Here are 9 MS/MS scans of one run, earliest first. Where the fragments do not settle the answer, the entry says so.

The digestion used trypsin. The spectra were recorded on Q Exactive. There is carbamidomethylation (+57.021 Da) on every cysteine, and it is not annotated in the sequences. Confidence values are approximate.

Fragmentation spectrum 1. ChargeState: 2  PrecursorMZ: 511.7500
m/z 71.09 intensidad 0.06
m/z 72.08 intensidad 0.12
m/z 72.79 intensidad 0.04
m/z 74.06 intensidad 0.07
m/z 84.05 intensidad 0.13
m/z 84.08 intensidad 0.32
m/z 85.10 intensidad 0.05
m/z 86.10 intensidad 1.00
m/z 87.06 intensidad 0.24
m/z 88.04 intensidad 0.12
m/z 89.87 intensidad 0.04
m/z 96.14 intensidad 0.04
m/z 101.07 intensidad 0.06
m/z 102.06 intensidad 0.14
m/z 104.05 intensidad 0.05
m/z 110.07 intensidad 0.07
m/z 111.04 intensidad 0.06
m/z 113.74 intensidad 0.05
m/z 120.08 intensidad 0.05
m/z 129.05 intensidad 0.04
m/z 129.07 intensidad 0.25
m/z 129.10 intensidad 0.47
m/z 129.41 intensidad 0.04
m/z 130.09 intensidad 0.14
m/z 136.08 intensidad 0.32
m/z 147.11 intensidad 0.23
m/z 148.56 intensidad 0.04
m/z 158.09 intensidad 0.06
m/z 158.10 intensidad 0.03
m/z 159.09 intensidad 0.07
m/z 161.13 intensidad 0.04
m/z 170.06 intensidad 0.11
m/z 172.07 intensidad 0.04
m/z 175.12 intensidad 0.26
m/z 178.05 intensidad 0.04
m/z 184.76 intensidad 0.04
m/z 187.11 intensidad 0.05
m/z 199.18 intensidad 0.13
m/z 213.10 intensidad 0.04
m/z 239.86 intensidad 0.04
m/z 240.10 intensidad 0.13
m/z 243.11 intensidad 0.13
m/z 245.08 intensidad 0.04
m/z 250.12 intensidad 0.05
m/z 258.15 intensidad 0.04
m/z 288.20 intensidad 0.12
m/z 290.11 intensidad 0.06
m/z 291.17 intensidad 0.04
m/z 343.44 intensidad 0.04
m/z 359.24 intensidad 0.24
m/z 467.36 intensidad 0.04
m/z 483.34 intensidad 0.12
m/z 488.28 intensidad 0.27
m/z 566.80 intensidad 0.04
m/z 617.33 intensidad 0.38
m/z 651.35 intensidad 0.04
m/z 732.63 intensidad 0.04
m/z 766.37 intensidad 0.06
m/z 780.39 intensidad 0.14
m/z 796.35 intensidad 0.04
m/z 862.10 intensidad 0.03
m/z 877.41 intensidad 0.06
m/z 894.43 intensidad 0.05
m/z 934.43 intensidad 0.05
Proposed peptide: not identified

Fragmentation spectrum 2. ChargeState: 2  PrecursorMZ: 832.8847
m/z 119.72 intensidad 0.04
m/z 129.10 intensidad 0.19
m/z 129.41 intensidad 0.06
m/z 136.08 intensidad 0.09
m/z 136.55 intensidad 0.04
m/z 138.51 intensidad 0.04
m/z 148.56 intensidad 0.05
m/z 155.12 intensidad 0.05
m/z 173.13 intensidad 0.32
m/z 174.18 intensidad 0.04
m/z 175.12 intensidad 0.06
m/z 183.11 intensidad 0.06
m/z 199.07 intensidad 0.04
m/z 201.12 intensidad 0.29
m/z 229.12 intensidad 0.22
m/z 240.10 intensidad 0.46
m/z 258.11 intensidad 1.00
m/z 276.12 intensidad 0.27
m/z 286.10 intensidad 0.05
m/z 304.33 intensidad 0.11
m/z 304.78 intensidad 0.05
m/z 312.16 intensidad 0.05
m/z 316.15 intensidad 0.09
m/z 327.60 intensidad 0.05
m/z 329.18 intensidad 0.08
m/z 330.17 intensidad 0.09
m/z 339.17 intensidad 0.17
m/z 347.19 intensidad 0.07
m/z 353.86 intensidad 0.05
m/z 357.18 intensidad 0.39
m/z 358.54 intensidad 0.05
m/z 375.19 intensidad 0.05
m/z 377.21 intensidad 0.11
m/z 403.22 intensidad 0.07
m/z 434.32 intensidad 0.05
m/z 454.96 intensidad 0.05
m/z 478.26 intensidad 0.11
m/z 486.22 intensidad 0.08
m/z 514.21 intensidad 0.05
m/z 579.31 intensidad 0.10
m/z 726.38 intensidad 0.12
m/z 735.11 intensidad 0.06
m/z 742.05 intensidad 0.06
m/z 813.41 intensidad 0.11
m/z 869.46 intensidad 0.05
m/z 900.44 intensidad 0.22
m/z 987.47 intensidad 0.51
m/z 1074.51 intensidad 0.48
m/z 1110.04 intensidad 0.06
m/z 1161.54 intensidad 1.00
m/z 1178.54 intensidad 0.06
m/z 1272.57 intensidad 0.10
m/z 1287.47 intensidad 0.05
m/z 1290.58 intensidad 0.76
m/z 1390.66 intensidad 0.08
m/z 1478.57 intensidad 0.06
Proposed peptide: SSTVESSSSSFTTTTR, probability 99%
Theoretical neutral mass: 1663.7537 Da; Bond coverage: 12 of 15
What each peak is:
y11+: 1161.54
b3-H2O+: 258.11
y12+: 1290.58
y9+: 987.47
y10+: 1074.51
b4-H2O+: 357.18
internal TV-CO: 173.13
internal TV: 201.12
b3+: 276.12
internal VE: 229.12
y8+: 900.44
y6+: 726.38
y4+: 478.26
y7+: 813.41
y3+: 377.21
y12-H2O+: 1272.57
y5+: 579.31
internal TVE: 330.17
internal VES: 316.15
b5-H2O+: 486.22
a4+: 347.19
y1+: 175.12
internal TV-H2O: 183.11
internal TVE-H2O: 312.16
b4+: 375.19

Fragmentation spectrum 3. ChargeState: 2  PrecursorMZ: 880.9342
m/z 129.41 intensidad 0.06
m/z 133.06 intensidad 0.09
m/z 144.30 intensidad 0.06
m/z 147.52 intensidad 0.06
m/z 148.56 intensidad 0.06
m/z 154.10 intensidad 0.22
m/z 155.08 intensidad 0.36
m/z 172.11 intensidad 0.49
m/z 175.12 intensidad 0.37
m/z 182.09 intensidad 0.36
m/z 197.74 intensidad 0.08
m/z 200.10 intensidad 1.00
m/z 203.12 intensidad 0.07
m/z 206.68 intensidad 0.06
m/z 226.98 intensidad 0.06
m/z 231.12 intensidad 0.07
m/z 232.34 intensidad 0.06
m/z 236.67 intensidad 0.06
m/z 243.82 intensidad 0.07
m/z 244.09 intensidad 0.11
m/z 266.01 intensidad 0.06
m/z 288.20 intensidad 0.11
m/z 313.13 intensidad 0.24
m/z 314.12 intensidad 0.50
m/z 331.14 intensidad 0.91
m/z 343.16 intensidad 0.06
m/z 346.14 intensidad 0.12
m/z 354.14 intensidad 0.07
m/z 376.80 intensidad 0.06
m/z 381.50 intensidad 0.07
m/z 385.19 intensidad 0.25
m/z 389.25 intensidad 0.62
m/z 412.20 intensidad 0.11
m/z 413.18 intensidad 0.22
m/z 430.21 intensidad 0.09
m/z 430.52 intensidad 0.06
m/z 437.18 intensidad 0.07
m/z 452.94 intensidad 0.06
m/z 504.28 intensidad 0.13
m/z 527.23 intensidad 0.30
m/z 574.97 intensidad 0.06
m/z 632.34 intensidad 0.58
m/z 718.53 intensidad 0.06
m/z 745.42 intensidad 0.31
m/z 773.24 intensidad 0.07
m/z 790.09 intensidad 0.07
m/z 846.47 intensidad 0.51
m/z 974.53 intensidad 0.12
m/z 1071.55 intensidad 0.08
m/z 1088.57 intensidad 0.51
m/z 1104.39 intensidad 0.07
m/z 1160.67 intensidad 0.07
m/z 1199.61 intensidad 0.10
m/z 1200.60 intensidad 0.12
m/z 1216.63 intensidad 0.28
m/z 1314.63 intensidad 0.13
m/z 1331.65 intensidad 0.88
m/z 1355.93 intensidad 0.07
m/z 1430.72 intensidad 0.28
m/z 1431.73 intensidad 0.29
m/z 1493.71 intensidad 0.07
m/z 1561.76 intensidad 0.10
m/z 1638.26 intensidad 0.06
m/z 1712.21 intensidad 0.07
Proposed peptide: QAMVDQNQTLQDTIR, probability 75%
What each peak is:
b2+: 200.10
b3+: 331.14
y11+: 1331.65
y3+: 389.25
y5+: 632.34
y7+: 846.47
y9+: 1088.57
b3-NH3+: 314.12
a2+: 172.11
y1+: 175.12
b2-H2O+: 182.09
y6+: 745.42
b5-H2O+: 527.23
y12+ M+1: 1431.73
y12+: 1430.72
y10+: 1216.63
b3-H2O+: 313.13
b4-NH3+: 413.18
y4+: 504.28
y11-NH3+: 1314.63
y8+: 974.53
internal MVD: 346.14
y2+: 288.20
internal DQ: 244.09
b4-H2O+: 412.20
y10-NH3+: 1199.61
y13+: 1561.76
b4+: 430.21
y9-NH3+: 1071.55
internal MV: 231.12
internal MV-CO: 203.12
internal VDQ: 343.16

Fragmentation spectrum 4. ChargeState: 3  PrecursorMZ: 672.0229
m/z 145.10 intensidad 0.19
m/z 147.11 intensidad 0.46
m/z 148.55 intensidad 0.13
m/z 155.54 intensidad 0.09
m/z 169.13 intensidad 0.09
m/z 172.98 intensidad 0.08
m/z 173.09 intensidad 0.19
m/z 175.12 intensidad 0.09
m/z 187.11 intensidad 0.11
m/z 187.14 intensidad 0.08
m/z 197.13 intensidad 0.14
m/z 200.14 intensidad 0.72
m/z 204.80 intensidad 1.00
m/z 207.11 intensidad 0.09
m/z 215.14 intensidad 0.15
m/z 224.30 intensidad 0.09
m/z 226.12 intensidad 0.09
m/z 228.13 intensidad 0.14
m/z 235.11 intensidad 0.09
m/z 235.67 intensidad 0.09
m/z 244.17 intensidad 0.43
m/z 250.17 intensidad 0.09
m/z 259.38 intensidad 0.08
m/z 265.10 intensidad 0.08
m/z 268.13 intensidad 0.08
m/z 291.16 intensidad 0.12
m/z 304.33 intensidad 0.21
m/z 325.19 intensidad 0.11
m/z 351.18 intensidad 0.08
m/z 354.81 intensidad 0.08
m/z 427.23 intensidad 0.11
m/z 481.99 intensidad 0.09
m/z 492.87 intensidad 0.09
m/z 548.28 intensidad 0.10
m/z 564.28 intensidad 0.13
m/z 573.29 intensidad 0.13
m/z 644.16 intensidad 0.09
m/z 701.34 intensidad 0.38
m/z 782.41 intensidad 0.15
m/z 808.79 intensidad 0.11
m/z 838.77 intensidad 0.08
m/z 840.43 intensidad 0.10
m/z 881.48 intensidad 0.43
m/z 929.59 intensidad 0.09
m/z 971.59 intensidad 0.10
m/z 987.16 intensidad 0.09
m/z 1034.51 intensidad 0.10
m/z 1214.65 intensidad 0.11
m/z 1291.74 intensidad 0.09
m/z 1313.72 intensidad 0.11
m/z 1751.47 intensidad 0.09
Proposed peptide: TAQIRPDVVSFVHTNMAK, probability 90%
Theoretical neutral mass: 2013.0466 Da; Bond coverage: 8 of 17
What each peak is:
y2-H2O+: 200.14
y1+: 147.11
b8+: 881.48
y6+: 701.34
b2+: 173.09
a2+: 145.10
b7+: 782.41
y5+: 564.28
b12+: 1313.72
b11+: 1214.65
y9+: 1034.51
y6++: 351.18

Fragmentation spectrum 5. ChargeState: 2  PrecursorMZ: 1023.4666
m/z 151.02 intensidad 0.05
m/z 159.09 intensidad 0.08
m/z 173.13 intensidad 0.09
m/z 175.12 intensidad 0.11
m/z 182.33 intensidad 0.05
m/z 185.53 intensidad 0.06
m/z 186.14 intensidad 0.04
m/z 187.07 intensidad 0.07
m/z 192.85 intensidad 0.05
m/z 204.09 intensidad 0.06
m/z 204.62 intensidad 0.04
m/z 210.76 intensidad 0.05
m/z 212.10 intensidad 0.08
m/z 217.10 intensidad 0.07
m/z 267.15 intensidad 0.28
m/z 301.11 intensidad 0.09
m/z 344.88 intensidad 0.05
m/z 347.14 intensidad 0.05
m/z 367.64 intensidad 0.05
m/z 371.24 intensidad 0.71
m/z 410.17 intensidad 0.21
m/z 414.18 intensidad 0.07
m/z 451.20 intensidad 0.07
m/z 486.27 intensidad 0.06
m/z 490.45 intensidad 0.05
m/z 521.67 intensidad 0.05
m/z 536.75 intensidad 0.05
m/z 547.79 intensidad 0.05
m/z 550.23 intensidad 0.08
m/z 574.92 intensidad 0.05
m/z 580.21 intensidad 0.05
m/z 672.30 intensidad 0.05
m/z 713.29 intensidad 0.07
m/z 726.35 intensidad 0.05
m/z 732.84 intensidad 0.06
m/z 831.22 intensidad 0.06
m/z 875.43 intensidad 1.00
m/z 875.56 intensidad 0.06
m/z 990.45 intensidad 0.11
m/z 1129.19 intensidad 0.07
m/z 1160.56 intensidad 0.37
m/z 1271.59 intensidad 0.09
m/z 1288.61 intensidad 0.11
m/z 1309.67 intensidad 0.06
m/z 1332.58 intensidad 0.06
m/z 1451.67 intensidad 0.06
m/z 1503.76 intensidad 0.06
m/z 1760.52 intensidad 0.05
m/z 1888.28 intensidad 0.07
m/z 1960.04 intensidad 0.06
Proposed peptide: unidentified

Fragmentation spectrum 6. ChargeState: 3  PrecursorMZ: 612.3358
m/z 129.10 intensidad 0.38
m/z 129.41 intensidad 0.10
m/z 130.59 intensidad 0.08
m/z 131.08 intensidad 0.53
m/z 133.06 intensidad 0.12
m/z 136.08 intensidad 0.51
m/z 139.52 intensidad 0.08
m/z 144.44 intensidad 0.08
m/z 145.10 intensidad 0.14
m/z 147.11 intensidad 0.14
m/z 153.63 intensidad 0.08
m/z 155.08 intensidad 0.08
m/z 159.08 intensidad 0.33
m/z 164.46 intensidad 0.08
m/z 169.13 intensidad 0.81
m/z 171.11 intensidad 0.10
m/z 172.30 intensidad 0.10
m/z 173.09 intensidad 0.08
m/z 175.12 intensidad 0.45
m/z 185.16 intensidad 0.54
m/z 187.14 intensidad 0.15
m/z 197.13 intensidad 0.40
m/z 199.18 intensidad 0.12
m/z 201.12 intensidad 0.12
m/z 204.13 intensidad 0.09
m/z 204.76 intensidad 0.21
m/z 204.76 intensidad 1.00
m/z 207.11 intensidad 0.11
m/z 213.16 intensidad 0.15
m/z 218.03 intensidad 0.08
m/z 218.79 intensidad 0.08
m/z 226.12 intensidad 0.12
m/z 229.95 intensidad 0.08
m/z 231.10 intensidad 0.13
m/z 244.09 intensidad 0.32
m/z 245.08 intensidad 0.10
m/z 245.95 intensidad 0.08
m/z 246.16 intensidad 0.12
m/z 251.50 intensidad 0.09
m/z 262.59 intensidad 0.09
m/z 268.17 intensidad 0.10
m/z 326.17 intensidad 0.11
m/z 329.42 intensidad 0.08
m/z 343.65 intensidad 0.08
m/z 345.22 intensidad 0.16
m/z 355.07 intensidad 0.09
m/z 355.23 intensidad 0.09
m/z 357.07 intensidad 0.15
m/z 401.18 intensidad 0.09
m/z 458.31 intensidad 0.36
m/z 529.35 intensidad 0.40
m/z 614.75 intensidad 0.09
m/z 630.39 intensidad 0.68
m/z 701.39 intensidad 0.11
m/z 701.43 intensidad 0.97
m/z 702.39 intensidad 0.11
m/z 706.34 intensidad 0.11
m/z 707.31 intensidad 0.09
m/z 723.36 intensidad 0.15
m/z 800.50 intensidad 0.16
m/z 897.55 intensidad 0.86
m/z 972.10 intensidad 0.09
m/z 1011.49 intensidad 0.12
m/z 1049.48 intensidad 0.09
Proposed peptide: SATSFTELTPVATAIVAR, probability 99%
Theoretical neutral mass: 1833.9836 Da; Bond coverage: 10 of 17
What each peak is:
y7+: 701.43
y9+: 897.55
y6+: 630.39
a2+: 131.08
y1+: 175.12
y5+: 529.35
y4+: 458.31
b2+: 159.08
y3+: 345.22
y8+: 800.50
y2+: 246.16
internal PVA: 268.17
internal AIVA: 355.23

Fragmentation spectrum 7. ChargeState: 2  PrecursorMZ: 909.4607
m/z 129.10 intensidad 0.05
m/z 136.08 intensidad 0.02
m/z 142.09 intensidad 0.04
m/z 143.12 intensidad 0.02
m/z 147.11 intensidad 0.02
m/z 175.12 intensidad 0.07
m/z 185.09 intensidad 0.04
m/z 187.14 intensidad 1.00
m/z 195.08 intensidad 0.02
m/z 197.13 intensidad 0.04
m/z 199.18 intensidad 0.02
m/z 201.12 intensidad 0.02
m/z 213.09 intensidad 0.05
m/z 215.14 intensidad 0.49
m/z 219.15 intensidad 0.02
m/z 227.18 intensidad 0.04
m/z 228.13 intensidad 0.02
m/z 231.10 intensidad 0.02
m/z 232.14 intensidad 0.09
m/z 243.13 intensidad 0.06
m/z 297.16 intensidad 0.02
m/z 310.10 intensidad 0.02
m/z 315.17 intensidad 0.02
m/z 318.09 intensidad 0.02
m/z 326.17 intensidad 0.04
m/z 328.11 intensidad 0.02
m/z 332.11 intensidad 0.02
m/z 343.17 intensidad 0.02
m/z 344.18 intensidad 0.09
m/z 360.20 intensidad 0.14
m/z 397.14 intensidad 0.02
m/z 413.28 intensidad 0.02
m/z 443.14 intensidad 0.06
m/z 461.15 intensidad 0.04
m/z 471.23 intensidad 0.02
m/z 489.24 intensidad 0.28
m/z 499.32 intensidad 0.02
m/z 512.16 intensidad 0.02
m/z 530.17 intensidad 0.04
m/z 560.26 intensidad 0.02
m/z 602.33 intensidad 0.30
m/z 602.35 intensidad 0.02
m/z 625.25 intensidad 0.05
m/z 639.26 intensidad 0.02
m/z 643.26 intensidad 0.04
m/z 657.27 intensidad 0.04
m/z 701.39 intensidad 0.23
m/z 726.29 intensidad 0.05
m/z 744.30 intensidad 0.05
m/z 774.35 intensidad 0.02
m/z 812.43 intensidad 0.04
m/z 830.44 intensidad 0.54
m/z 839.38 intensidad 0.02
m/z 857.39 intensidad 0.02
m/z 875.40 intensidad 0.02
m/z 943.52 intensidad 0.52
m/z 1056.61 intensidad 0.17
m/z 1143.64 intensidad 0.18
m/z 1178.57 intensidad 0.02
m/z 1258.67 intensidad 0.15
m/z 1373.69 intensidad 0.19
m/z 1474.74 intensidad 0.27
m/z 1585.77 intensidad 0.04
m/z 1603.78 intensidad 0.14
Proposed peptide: unassigned

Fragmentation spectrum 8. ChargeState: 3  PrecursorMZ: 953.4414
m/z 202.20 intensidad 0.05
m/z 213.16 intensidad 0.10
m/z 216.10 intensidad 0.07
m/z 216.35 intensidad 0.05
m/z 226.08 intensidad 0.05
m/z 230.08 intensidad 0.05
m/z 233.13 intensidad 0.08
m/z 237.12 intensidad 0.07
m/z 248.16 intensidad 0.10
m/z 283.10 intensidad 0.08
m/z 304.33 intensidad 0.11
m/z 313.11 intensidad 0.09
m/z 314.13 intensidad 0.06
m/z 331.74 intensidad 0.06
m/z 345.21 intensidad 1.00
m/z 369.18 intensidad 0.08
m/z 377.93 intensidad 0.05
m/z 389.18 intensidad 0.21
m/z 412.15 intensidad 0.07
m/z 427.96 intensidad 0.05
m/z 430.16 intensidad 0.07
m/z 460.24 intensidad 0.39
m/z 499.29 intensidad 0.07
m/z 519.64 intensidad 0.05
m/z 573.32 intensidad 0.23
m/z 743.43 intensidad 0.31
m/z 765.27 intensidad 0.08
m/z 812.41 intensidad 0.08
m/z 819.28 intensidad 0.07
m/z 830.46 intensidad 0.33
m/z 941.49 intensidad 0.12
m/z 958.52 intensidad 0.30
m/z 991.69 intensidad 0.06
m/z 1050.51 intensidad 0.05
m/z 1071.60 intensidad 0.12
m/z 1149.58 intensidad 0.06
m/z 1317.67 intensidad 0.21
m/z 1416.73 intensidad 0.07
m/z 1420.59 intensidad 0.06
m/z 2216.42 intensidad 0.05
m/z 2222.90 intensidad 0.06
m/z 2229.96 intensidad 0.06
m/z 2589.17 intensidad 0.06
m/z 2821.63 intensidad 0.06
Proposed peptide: EGNEGYDALNDTYVDMIQSGIIDPTK, probability 90%
Theoretical neutral mass: 2857.2964 Da; Bond coverage: 12 of 25
What each peak is:
y3+: 345.21
y4+: 460.24
y8+: 830.46
y7+: 743.43
y9+: 958.52
y5+: 573.32
y12+: 1317.67
y10+: 1071.60
y9-NH3+: 941.49
y2+: 248.16
b7+: 765.27
b3-H2O+: 283.10
b8-NH3+: 819.28
b4-H2O+: 412.15
y13+: 1416.73
internal QS: 216.10
b4+: 430.16
internal DPT: 314.13
internal ND: 230.08

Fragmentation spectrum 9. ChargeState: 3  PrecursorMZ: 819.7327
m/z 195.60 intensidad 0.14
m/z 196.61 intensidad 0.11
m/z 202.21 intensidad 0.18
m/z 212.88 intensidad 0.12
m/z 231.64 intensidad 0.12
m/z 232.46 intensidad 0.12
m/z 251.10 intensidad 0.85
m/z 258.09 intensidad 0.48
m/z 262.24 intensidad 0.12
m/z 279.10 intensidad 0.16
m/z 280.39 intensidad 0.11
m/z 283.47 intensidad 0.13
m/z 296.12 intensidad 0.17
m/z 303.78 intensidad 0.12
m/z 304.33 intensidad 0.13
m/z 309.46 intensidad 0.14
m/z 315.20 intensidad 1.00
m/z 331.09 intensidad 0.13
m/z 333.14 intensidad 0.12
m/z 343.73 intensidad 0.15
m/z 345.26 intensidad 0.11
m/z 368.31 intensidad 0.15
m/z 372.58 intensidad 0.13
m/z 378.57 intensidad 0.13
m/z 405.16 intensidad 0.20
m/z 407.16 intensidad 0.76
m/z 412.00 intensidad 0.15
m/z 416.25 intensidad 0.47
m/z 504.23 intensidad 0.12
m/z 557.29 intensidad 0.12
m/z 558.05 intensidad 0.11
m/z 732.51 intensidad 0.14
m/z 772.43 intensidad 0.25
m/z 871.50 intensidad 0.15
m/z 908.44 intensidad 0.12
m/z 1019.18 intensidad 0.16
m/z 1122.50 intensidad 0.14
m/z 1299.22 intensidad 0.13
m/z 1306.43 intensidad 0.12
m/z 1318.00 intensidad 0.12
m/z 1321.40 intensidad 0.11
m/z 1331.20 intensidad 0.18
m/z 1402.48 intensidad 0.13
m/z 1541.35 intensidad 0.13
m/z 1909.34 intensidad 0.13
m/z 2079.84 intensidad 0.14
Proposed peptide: DYQIPCFVTGEEFVAWVTPAK, probability 90%
Theoretical neutral mass: 2456.1722 Da; Bond coverage: 6 of 20
What each peak is:
y3+: 315.20
a2+: 251.10
b3+: 407.16
y4+: 416.25
y7+: 772.43
internal PCF: 405.16
b2+: 279.10
y8+: 871.50
internal PCFV: 504.23